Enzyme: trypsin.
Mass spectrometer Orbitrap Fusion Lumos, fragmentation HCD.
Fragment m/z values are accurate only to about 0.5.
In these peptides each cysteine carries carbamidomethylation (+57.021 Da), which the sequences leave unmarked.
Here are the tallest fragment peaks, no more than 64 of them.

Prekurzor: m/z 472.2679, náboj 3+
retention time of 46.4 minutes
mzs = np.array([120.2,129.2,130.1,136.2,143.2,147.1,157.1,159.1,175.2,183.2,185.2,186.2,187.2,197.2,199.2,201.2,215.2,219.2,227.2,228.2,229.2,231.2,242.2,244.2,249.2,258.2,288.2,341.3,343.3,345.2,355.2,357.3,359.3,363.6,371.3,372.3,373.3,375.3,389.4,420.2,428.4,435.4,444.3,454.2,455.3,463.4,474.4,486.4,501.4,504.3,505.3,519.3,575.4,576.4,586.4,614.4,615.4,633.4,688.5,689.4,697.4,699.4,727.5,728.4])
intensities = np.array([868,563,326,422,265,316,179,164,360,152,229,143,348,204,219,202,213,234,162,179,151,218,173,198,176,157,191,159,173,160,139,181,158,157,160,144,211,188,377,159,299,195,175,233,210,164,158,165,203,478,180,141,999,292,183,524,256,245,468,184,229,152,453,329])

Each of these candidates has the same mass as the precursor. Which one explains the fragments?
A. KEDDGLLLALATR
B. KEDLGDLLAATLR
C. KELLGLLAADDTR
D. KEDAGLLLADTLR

Which one? D, KEDAGLLLADTLR.

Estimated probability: 99%
Marked peaks: y5+ at 575.4; b6+ at 614.4; y4+ at 504.3; y6+ at 688.5; b7+ at 727.5; y3+ at 389.4; y1+ at 175.2; b3++ at 187.2; y5+ isotope at 576.4; b6+ isotope at 615.4; b3+ at 373.3; b5+ at 501.4; y2+ at 288.2; y6+ isotope at 689.4; y4+ isotope at 505.3; b4+ at 444.3; y9++ or y4-H2O+ at 486.4; y3-H2O+ at 371.3; b2+ at 258.2; b3-H2O+ or b7-H2O++ at 355.2